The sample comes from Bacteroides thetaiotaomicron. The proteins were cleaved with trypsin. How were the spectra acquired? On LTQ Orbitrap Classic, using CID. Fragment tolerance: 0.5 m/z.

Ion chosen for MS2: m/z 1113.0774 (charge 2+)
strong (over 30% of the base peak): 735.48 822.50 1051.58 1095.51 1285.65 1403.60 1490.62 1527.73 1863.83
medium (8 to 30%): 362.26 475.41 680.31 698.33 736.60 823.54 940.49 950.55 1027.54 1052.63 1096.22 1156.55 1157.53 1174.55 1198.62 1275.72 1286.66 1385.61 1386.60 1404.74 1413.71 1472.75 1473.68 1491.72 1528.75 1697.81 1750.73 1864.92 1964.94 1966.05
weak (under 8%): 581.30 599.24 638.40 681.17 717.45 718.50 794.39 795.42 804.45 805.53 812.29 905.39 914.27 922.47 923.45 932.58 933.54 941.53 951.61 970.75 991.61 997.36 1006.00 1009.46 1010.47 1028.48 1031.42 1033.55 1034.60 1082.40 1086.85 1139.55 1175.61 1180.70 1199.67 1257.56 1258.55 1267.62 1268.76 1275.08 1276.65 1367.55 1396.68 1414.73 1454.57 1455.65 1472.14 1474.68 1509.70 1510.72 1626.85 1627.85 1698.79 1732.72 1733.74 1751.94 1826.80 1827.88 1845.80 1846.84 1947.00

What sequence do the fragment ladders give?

Precursor record: m/z 1113.0774 | charge 2+ | neutral mass 2224.140 Da.

y series from the C-terminal end, starting value H2O + H+ (19.018):
y(n) 362.26: +343.24 = an unread stretch
y(n) 475.41: +113.15 = L/I
y(n) 638.40: +162.99 = Y
y(n) 735.48: +97.08 = P
y(n) 822.50: +87.02 = S
y(n) 950.55: +128.05 = K/Q
y(n) 1051.58: +101.03 = T
y(n) 1198.62: +147.04 = F
y(n) 1285.65: +87.03 = S
y(n) 1413.71: +128.06 = K/Q
y(n) 1527.73: +114.02 = N
y(n) 1626.85: +99.12 = V
y(n) 1697.81: +70.96 = A
y(n) 1826.80: +128.99 = E
The whole peptide (MH+) lies 398.35 above the last y ion, matching an unread stretch

Stepping through the b ions from the N-terminus, beginning from a proton (1.007):
b(n) 599.24: +598.23 = an unread stretch
b(n) 698.33: +99.09 = V
b(n) 812.29: +113.96 = N
b(n) 940.49: +128.20 = K/Q
b(n) 1027.54: +87.05 = S
b(n) 1174.55: +147.01 = F
b(n) 1275.72: +101.17 = T
b(n) 1403.60: +127.88 = K/Q
b(n) 1490.62: +87.02 = S
b(n) 1750.73: +260.11 = a gap, perhaps E + M, or F + L/I, or L/I + M(+15.99), or P + Y
b(n) 1863.83: +113.10 = L/I
b(n) 1964.94: +101.11 = T
From the last b ion to the whole peptide (MH+ - H2O): 242.20 = a gap, perhaps E + L/I, or K/Q + N

Reading, N- to C-terminus: (398.35 Da)EAVN(K/Q)SFT(K/Q)SPYLT(242.20 Da) (unresolved stretches are given as masses). L is written for L/I.

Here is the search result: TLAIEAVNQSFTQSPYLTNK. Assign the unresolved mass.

- TLAI: calculated 398.253, observed 398.35
- NK: calculated 242.138, observed 242.20
Peptide mass: 2224.138 Da (calculated).

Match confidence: 0.99
Marked peaks: 822.50 [y7], 735.48 [y6], 1403.60 [b13], 1490.62 [b14], 1051.58 [y9], 1527.73 [y13], 1285.65 [y11], 1863.83 [b17], 940.49 [b9], 1385.61 [b13-H2O], 1198.62 [y10], 1174.55 [b11], 1472.75 [b14-H2O], 1750.73 [b16], 1491.72 [b14 iso1], 1404.74 [b13 iso1], 950.55 [y8], 1413.71 [y12], 1964.94 [b18], 823.54 [y7 iso1], 1864.92 [b17 iso1], 1386.60 [b13-H2O iso1], 1156.55 [b11-H2O], 1027.54 [b10], 736.60 [y6 iso1], 362.26 [y3], 698.33 [b7], 1528.75 [y13 iso1], 1697.81 [y15], 475.41 [y4], 680.31 [b7-H2O], 1052.63 [y9 iso1], 1286.66 [y11 iso1], 1275.72 [b12], 1966.05 [b18 iso1], 923.45 [b9-NH3], 1626.85 [y14], 1845.80 [b17-H2O], 1510.72 [y13-NH3], 1947.00 [b18-H2O], 581.30 [b6-H2O], 1257.56 [b12-H2O], 812.29 [b8], 1006.00 [y18^2+], 1267.62 [y11-H2O], 804.45 [y7-H2O], 1010.47 [b10-NH3], 1414.73 [y12 iso1], 1509.70 [y13-H2O], 1732.72 [b16-H2O], 717.45 [y6-H2O], 1009.46 [b10-H2O], 933.54 [y8-NH3], 1180.70 [y10-H2O], 599.24 [b6], 1028.48 [b10 iso1], 922.47 [b9-H2O], 1034.60 [y9-NH3], 1033.55 [y9-H2O], 1175.61 [b11 iso1], 1698.79 [y15 iso1], 795.42 [b8-NH3], 1826.80 [y16], 941.53 [b9 iso1], 1396.68 [y12-NH3], 805.53 [y7-H2O iso1], 1627.85 [y14 iso1], 1276.65 [b12 iso1], 1199.67 [y10 iso1], 1827.88 [y16 iso1], 1268.76 [y11-H2O iso1], 951.61 [y8 iso1], 638.40 [y5], 794.39 [b8-H2O], 681.17 [b7-H2O iso1]